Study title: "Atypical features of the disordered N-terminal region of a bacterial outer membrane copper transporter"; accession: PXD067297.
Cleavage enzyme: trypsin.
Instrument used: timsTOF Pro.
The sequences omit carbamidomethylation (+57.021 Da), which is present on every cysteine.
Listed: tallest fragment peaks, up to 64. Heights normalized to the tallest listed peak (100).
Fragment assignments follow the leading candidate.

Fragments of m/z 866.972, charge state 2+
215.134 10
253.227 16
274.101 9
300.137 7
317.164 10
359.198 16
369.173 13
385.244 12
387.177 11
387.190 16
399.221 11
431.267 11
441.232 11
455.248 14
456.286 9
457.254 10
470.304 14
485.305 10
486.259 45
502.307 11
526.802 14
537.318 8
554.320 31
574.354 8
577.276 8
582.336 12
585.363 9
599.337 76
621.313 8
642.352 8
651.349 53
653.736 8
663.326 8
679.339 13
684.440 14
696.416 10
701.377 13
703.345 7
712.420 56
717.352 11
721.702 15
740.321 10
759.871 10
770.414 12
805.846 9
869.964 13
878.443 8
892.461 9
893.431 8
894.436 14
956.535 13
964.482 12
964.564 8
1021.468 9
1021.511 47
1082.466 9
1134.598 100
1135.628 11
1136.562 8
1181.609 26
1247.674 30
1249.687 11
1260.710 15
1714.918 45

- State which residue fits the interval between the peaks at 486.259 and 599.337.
  It works out to 113.078, which fits leucine or isoleucine (L/I) (residue mass 113.084).

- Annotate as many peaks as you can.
  b3 274.101
b4-H2O 369.173
b4 387.190
internal GELV 399.221
b5 486.259
b6 599.337
y5 651.349
b7 712.420
y7 893.431
y8 964.482
y9 1021.511
y10 1134.598
y11 1247.674

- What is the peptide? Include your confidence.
  SGELVLIGANQDTLFR (90%)